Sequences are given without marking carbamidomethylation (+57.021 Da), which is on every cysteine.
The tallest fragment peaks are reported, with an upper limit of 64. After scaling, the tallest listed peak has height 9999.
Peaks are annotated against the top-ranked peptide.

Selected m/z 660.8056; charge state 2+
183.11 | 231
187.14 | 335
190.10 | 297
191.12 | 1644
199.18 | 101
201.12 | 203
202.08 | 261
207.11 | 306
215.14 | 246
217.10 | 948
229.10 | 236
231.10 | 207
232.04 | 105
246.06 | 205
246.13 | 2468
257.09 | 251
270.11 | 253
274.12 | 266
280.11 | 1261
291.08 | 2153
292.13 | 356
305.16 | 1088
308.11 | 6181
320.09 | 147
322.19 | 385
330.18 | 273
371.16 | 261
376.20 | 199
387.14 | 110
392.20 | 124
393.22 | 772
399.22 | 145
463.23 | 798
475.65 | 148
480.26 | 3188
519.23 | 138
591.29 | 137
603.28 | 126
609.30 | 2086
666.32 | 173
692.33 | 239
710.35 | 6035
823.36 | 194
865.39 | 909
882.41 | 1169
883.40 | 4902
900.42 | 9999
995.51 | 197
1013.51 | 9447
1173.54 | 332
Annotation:
322.19  y2 +FR
393.22  y3 +A
480.26  y4 +S
609.30  y5 +E
710.35  y6 +T
900.42  y7 +W(kyn)
1013.51  y8 +I
1173.54  y9 +C
308.11  b2 +FC
305.16  y2-NH3
376.20  y3-NH3
463.23  y4-NH3
591.29  y5-H2O
882.41  y7-H2O
883.40  y7-NH3
280.11  a2
231.10  internal-TE
246.13  internal-CI-CO
274.12  internal-CI
292.13  internal-W(kyn)T
First choice: FCIW(kyn)TESAFR
Reliability: good
Not ruled out: nothing close
Mods: oxidation to kynurenine on W4
Elemental formula: C60H85N15O17S
Calculated mass: 1319.5969 Da
Precursor mass error: -0.2 ppm
Protein's organism: Homo sapiens
Neutral mass: 1319.597 Da
Order not fixed by the main ion series: F9-R10

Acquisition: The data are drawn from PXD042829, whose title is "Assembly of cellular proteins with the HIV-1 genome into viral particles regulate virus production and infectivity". Derived from Homo sapiens. The sample: strain: SupT1; material: Flag immunoprecipitate from cell lysate. Enzyme used for proteolysis: trypsin. The instrument used was Q Exactive. Note that fragments of known charge are reported as if singly charged.